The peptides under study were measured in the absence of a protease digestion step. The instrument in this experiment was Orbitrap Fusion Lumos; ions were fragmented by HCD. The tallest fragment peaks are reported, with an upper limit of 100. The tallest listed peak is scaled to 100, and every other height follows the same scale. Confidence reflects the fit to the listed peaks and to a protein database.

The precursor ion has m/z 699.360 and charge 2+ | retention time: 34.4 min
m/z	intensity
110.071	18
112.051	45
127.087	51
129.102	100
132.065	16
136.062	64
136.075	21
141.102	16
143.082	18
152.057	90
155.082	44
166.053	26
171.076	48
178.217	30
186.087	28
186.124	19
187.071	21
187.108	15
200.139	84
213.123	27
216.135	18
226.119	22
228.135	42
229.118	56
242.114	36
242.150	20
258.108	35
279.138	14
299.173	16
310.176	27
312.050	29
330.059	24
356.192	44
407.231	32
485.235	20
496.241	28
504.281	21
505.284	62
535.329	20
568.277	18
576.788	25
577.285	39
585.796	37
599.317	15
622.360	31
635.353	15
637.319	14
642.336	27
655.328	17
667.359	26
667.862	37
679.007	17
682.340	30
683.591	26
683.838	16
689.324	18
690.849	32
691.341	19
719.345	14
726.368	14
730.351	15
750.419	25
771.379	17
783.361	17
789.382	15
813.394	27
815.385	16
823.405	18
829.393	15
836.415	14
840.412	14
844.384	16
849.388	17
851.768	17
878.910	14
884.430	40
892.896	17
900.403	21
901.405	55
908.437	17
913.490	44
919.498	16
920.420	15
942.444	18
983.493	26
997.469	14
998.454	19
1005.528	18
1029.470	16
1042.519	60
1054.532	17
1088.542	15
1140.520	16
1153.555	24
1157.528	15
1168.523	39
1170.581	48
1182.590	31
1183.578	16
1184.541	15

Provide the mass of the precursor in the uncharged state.
Take the m/z, subtract 1.00728, multiply what remains by 2, and you get 1396.705 Da.

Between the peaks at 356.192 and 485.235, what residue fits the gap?
Gap: 129.043 | Match: glutamate (E) | Residue mass: 129.043

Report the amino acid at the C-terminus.
Methionine, symbol M.

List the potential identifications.
#1 NLQEYQSKKLM(ox) - 0.99

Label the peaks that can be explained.
y1 (166.05); y2 (279.14); y3 (407.23); y4 (535.33); y5 (622.36); y6 (750.42); y7 (913.49); y8 (1042.52); y9 (1170.58); y9 2+ (585.80); y10 2+ (642.34); b2 (228.14); b3 (356.19); b4 (485.24); b8 2+ (496.24); y9-NH3 (1153.56); y9-H2O 2+ (576.79); y9-NH3 2+ (577.29); a2 (200.14); parent-CH4SO 2+ (667.36); parent-NH3 2+ (690.85); Imm-Y (136.08); parent-CH4SO 2+ isotope (667.86)

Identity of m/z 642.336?
m/z 642.336 is y10 2+: the last 10 residues (LQEYQSKKLM), charge 2+.

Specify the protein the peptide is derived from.
Succinate--CoA ligase [GDP-forming] subunit beta, mitochondrial (SUCLG2, Q96I99), residues 39 to 49.